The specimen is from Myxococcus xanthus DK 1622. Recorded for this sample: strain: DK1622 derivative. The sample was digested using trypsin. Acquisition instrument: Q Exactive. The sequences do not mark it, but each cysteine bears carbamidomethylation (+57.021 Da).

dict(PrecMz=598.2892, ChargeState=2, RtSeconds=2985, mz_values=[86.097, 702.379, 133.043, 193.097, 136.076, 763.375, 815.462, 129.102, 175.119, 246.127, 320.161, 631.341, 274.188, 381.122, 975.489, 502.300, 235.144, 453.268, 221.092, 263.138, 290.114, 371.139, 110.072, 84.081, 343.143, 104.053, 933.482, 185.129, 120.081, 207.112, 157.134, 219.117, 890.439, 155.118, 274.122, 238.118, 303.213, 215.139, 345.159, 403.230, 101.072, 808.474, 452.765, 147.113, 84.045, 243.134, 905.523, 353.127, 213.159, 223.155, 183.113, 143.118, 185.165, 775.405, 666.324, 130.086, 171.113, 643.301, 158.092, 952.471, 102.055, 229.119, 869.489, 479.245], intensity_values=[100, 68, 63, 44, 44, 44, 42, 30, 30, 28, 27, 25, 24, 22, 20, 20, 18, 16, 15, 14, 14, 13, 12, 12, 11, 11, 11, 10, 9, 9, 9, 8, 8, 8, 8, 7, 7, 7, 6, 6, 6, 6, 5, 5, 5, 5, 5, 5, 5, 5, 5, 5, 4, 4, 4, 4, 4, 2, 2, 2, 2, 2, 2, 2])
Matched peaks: 175.119 y1, 274.188 y2, 403.230 y3, 502.300 y4, 631.341 y5, 702.379 y6, 815.462 y7, 975.489 y8, 221.092 b2, 381.122 b3, 158.092 y1-NH3, 479.245 y8-H2O++, 193.097 a2, 353.127 a3, 157.134 int. LA-CO, 185.129 int. LA, 229.119 int. EV, 246.127 int. CL-CO, 274.122 int. CL, 345.159 int. CLA, 84.045 E-H2O immonium, 86.097 L/I immonium, 102.055 E immonium, 133.043 C(cam) immonium, 136.076 Y immonium
Possible sequences:
* GYCLAEVEVR - probable, 90%
Modified residues: only the fixed ones | Chemical formula: C51H82N14O17S | Matched intensity: 62% | Observed mass: 1194.564 Da | Residues whose order the peaks leave open: G1-Y2
Apparently also in the isolation window: VYGLPMSTATR, 2+, precursor 598.31. Ions: 263.138 b2, 320.161 b3, 666.324 y6, 763.375 y7, 933.482 y9